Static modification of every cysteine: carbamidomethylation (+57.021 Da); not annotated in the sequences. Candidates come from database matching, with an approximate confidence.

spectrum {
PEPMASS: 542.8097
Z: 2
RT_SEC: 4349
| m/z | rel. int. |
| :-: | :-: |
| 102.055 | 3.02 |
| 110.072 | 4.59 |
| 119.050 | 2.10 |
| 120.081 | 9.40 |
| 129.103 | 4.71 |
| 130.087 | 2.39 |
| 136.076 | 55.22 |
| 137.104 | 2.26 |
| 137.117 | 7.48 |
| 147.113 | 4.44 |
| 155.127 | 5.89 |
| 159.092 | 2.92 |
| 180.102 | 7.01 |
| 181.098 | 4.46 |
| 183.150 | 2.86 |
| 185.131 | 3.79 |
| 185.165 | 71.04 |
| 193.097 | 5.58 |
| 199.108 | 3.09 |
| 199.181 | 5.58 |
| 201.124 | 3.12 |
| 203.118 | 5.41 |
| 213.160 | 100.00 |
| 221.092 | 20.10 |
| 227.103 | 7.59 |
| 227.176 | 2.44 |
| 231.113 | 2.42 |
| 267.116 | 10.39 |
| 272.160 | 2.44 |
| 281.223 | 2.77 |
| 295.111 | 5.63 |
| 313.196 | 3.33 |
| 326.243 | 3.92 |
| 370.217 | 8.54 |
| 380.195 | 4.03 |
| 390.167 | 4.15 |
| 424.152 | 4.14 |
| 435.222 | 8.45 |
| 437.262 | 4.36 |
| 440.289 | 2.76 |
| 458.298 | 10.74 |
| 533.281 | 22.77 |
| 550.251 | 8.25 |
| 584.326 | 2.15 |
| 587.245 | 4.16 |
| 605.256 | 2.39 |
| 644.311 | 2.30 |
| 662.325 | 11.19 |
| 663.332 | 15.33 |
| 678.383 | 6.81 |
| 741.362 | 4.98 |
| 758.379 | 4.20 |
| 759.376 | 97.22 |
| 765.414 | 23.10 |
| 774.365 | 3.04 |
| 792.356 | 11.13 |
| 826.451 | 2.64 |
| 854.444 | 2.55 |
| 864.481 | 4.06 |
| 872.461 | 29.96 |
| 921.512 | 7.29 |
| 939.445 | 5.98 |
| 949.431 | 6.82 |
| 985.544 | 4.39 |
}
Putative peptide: [Acetyl]-GILPELCIK (possible, 45%)
Precursor neutral mass: 1083.605 Da
Identified fragments: 129.103 = y1-H2O | 147.113 = y1 | 185.131 = a2 | 102.055 = immonium E | 130.087 = y1-NH3

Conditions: Species of origin: Homo sapiens. Proteins were digested with trypsin. The technique used to fragment the peptides was HCD.